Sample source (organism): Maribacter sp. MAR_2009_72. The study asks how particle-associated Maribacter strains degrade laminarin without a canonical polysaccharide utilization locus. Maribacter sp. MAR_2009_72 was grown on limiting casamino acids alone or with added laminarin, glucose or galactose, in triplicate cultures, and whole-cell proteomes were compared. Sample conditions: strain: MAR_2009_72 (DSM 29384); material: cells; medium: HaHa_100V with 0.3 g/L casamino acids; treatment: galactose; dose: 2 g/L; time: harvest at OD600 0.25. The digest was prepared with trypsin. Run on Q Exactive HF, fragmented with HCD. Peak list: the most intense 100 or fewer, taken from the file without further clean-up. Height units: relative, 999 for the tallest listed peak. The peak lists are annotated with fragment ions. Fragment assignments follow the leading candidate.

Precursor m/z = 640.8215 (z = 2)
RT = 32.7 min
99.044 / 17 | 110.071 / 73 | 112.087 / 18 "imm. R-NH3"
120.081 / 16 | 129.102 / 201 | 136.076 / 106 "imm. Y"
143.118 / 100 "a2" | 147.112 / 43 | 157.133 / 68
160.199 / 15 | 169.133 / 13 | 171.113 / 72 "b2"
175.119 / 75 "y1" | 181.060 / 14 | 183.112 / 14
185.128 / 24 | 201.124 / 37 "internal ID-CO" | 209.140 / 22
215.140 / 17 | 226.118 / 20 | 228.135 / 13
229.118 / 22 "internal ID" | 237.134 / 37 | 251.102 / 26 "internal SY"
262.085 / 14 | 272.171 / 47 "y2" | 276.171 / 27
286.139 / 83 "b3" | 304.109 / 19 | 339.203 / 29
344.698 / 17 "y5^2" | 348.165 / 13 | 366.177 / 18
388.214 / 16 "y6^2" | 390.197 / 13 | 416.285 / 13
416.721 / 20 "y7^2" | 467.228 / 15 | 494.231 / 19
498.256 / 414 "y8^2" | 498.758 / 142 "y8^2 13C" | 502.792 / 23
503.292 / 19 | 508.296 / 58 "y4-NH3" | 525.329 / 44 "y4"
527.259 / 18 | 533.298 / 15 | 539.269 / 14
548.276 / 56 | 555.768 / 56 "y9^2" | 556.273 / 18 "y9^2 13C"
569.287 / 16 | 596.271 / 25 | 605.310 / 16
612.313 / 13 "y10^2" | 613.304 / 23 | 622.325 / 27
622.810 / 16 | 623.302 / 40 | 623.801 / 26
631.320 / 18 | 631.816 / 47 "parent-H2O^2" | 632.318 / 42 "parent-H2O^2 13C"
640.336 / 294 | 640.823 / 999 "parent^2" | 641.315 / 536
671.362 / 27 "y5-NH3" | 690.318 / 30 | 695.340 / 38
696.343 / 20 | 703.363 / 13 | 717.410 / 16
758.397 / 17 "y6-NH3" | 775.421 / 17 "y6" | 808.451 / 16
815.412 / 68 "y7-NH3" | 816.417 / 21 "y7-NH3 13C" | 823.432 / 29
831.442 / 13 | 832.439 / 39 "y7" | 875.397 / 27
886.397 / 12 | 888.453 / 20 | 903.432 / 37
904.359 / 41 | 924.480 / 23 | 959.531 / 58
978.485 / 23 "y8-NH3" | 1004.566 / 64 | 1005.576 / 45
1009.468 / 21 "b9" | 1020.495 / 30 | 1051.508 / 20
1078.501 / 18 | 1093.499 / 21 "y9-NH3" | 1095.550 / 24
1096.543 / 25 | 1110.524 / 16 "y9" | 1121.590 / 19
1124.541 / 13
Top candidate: GIDYGSYPRPR (0.99)
PTMs: none; Chemical formula: C57H85N17O17; Monoisotopic mass: 1279.6309 Da; Precursor error: -1.9 ppm; Cleavages seen: 9 of 10; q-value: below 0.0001; Precursor neutral mass: 1279.628 Da; Order not fixed by the main ion series: P8-R9